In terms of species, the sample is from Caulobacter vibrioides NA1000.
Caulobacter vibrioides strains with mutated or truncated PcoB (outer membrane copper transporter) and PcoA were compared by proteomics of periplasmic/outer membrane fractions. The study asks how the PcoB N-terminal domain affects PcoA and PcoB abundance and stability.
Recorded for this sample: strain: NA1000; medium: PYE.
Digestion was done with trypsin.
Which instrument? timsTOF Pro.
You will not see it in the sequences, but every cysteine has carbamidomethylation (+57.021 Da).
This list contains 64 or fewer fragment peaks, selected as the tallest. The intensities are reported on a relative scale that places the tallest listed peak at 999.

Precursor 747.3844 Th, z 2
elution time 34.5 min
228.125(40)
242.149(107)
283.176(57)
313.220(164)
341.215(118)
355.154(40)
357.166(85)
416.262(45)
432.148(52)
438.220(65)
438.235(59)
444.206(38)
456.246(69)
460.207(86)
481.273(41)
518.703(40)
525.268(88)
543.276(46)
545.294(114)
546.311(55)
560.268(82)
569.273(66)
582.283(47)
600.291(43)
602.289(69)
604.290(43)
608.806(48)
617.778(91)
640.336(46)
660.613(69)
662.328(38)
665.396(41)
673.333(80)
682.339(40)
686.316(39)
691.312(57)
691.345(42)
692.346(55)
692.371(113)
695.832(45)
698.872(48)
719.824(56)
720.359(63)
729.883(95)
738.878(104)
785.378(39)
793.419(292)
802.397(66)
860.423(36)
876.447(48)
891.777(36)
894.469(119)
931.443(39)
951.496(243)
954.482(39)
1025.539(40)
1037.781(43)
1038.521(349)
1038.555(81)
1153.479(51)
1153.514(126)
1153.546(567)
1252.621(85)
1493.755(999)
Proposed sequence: LGAVDSGTTFQ(deam)ALGR, very strong, 99%
Molecular formula: C64H104N18O23 | Theoretical neutral mass: 1492.7522 Da | Precursor mass error: +1.4 ppm | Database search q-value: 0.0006 | Source protein: SH3 domain protein (CCNA_03169, A0A0H3CAX6) | Position in protein: 153-167 | Taxon: Caulobacter vibrioides | Residues whose order the peaks leave open: L1-G2, A12-R15
Peaks accounted for:
y4 416.262
y5 545.294
y6 692.371
y7 793.419
y8 894.469
y9 951.496
y10 1038.521
y11 1153.546
y12 1252.621
y13++ 662.328
b3 242.149
b4 341.215
b5 456.246
b6 543.276
b7 600.291
b9 802.397
y8-H2O 876.447
b5-H2O 438.235
b6-H2O 525.268
b7-H2O 582.283
b10-H2O 931.443
a4 313.220
precursor-NH3++ 738.878
precursor 1493.755